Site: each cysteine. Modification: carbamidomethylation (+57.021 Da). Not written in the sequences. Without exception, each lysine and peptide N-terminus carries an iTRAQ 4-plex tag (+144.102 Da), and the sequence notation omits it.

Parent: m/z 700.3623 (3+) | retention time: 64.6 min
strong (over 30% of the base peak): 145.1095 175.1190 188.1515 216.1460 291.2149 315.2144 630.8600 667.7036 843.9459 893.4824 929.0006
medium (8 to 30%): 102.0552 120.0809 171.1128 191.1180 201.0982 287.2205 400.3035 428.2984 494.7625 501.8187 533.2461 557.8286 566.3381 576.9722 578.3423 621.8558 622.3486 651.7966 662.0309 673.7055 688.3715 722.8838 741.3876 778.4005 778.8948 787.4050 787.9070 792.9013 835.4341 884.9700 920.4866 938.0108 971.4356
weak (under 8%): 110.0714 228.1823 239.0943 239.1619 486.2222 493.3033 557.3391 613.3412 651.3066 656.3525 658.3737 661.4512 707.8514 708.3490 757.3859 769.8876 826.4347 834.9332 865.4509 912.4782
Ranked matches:
  AVIES[Phospho]DEEQGRTLRK | 0.99
Modifications: phosphorylation on S5 | Chemical formula: C79[13C]6H148N25[15N]2O32P | Calculated monoisotopic mass: 2098.0663 Da | Explained intensity: 62% | Cleavages seen: 10 of 14 | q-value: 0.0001 | Taxon: Mus musculus
Peaks accounted for:
imm(E): 102.0552
cleaved tag: 145.1095
a1: 188.1515
b1: 216.1460
a2: 287.2205
y1: 291.2149
b2: 315.2144
a3: 400.3035
b3: 428.2984
y7-NH3++: 493.3033
y7++: 501.8187
b4: 557.3391
y8-NH3++: 557.8286
y8++: 566.3381
y9-H2O++: 621.8558
y9-NH3++: 622.3486
y9++: 630.8600
y4: 661.4512
prec-H3PO4+++: 667.7036
y10++: 688.3715
y11-H3PO4++: 722.8838
b6-H3PO4: 741.3876
y12-H3PO4++: 787.4050
y12-H3PO4++ 13C: 787.9070
y13-H3PO4++: 843.9459
y14-H3PO4++: 893.4824

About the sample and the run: The sample analysed here came from Mus musculus. The sample: material: primary astrocytes; extract: singly phosphorylated peptides; fraction: 2. Proteolysis was carried out with trypsin. Acquisition was done on Q Exactive.